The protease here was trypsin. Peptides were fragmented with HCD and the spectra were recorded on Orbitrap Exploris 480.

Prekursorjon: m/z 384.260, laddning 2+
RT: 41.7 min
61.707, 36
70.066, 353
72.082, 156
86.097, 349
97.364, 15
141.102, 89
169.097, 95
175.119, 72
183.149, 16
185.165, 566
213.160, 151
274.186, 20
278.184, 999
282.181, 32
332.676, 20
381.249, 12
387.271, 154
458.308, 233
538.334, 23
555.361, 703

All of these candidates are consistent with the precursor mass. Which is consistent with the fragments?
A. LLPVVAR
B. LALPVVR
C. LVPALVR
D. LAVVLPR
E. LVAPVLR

C

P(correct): 99%
Peak labels: imm P (70.066); imm V (72.082); imm L/I (86.097); int PA-CO (141.102); int PA (169.097); y1 (175.119); a2 (185.165); b2 (213.160); y2 (274.186); y5++ (278.184); int PAL (282.181); b4 (381.249); y3 (387.271); y4 (458.308); y5-NH3 (538.334); y5 (555.361)